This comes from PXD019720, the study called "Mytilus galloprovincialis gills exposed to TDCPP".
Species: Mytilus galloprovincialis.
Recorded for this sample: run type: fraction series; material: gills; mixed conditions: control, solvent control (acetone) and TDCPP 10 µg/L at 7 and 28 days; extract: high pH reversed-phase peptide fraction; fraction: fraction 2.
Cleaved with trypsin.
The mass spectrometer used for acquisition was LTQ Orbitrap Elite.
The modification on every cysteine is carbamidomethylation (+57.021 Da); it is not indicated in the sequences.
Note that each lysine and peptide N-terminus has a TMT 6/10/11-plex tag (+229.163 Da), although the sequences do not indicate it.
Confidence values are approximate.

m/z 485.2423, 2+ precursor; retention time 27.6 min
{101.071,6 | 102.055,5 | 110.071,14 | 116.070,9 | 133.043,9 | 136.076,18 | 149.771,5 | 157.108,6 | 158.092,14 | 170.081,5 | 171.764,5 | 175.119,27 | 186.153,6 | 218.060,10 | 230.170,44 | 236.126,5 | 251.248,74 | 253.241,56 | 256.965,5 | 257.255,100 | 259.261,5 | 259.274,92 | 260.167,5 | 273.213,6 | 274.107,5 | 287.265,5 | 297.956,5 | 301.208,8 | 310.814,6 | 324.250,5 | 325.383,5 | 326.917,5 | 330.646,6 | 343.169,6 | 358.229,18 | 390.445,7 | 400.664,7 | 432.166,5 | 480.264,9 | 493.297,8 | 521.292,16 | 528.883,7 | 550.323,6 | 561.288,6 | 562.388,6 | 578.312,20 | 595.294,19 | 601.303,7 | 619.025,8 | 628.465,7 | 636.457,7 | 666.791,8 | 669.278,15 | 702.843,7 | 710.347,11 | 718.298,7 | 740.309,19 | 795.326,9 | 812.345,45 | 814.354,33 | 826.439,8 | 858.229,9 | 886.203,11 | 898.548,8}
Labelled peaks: y1 175.12, y6 669.28, b1 301.21, b2 358.23, b3 521.29, b4 578.31, y1-H2O 157.11, y1-NH3 158.09, y4-NH3 432.17, a1 273.21, a3 493.30, Imm-C(cam) 133.04, Imm-Y 136.08, whole tag 230.17
Ranked matches:
- AGYGCGR 0.90
Mods: only the fixed ones | Chemical formula: C37[13C]4H65N12[15N]O12S | Error: -0.0 ppm | Matched intensity: 23% | Backbone bonds with an ion: 5 of 6 | Source protein: Metalloendopeptidase (MGAL_10B044737, A0A8B6DBF4) | Residues: 218-224 | Taxon: Mytilus galloprovincialis | Measured neutral mass: 968.470 Da | Order not shown by the fragments: C5-G6